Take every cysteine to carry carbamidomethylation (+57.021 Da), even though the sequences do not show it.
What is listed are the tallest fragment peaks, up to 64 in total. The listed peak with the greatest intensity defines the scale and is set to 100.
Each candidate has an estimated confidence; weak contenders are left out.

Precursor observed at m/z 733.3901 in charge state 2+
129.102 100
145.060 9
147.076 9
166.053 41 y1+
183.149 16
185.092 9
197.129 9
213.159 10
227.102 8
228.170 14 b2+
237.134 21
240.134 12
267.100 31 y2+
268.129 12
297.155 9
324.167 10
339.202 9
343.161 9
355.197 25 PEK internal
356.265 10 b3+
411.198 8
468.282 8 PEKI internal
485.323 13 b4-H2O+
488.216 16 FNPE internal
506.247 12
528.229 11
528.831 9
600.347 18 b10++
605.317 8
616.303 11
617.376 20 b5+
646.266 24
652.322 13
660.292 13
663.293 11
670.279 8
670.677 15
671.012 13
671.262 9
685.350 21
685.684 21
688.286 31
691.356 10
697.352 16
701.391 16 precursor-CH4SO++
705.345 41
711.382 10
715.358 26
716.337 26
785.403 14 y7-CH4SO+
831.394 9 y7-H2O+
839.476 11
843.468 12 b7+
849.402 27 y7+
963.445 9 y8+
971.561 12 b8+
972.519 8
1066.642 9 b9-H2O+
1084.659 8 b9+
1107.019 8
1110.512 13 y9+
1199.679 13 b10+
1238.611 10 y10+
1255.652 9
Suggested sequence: KVKFNPEKIDTM[Oxidation], 99%
Mods: oxidation on M12
Calculated monoisotopic mass: 1464.7647 Da
Mass error: +0.7 ppm
Explained intensity: 35%
Cleavages seen: 9 of 11
From protein: Nop domain-containing protein (nol-58, O45012)
Location: 148-159
Specificity: one end was not made by the enzyme
Stretches of unproven order: K1-V2, P6-E7

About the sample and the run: Species sampled: Caenorhabditis elegans. Proteolysis was carried out with chymotrypsin.